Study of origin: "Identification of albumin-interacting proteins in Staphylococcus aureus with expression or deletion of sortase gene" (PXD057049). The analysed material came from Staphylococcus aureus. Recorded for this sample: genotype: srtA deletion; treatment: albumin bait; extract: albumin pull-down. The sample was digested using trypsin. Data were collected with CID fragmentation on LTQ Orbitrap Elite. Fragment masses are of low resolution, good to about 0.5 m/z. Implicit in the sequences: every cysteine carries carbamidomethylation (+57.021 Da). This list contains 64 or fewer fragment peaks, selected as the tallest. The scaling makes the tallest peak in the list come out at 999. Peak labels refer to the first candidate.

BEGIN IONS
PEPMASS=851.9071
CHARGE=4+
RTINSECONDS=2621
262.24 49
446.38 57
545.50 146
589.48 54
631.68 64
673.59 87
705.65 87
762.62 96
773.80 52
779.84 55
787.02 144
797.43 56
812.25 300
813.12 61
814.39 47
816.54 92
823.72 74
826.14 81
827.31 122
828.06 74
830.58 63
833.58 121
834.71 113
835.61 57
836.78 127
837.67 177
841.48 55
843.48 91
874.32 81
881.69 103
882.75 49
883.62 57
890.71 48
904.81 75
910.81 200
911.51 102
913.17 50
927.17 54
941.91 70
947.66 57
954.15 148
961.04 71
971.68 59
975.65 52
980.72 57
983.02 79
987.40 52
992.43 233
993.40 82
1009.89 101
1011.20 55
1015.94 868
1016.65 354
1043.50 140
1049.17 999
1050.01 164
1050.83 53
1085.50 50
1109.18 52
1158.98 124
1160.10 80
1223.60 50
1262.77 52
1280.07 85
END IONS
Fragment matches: b2 (262.24); y4 (446.38); y5 (545.50); y11++ (631.68); y6 (673.59); y14++ or y21+++ (812.25); y7-NH3 (816.54); b15++ (823.72); y7 (833.58); y23+++ (881.69); y24+++ (910.81); y17++ (980.72); y27+++ (1015.94); y19++ (1109.18); b21++ (1158.98)
Proposed sequence: TCVADESHAGCEKSLHTLFGDE(me)LCKVASLR
Reliability: 0.45
Competing matches: TCVADESHAGCEKSLHTLFGD(me)ELCKVASLR, 0.25; TCVADESHAGCE(me)KSLHTLFGDELCKVASLR, 0.05
Measured neutral mass: 3403.599 Da